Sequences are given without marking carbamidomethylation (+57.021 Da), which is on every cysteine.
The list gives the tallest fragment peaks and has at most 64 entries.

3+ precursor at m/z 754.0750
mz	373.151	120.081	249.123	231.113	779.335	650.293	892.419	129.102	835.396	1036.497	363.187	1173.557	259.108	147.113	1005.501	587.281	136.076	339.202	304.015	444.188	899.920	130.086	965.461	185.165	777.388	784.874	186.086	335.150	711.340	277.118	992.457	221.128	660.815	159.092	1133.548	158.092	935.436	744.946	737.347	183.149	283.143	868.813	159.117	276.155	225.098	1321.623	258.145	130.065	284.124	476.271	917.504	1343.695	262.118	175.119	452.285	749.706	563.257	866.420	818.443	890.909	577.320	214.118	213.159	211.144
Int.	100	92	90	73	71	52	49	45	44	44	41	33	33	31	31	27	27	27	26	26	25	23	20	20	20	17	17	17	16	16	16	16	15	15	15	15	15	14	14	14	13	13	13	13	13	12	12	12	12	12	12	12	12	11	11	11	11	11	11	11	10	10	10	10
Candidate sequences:
1) FKESLVNVPLQLIESVECR (prob. 0.98)
Chemical formula: C100H166N26O31S; Error: +4.4 ppm; Explained intensity: 28%; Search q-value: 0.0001; Protein: Phosphatidylinositol-3,5-bisphosphate 3-phosphatase MTMR3 (MTMR3, Q13615); Location: 64-82; Organism: Homo sapiens; Neutral mass: 2259.203 Da
Interpreted peaks:
- imm F, 120.08
- y(1)-NH3, 158.09
- y(1), 175.12
- y(2), 335.15
- PLQ internal, 339.20
- PLQL internal, 452.29
- y(4), 563.26
- y(5), 650.29
- y(6), 779.34
- b(7), 818.44
- y(7), 892.42
- b(8), 917.50
- y(8), 1005.50
- y(9), 1133.55
- y(11), 1343.70
Another precursor seems to contribute: EFNAETFTFHADICTLSEK/3 at m/z 754.01, with y(1) 147.11, y(2) 276.16, b(2) 277.12, y(3) 363.19, y(4) 476.27, y(5) 577.32, y(6) 737.35, y(8) 965.46, y(9) 1036.50, y(10) 1173.56

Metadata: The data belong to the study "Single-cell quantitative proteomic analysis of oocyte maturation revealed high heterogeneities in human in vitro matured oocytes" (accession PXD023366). Sample from Homo sapiens. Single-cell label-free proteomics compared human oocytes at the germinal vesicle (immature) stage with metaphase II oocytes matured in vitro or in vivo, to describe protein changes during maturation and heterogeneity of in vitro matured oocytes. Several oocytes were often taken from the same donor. Sample conditions: material: oocyte (single cell); time: germinal vesicle stage; treatment: none (immature). Digest: trypsin. Fragmentation: HCD; instrument: Q Exactive HF.